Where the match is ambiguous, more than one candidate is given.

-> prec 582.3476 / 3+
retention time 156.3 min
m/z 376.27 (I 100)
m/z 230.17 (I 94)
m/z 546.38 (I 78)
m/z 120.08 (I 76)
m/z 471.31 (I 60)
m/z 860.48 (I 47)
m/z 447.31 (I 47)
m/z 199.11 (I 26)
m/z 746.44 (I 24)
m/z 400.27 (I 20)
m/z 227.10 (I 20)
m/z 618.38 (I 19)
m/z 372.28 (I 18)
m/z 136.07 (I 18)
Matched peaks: 376.27 y1, 447.31 y2, 546.38 y3, 400.27 b2, 471.31 b3, 618.38 b4, 746.44 b5, 860.48 b6, 372.28 a2, 199.11 int. PE-CO, 227.10 int. PE, 120.08 immonium F, 230.17 cleaved tag
Top candidate: [TMT6plex]-GIAFQNPEIVAK[TMT6plex] (99%)
Modified residues: a TMT 6/10/11-plex tag on the N-terminus and a TMT 6/10/11-plex tag on K12; Elemental formula: C75[13C]8H135N17[15N]2O21; Bond coverage: 8 of 11; Observed mass: 1744.021 Da; Order not shown by the fragments: G1-I2, P7-I9

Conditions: Species in the dataset: Mus musculus and Rattus norvegicus. The protease here was trypsin. Source instrument: Q Exactive HF.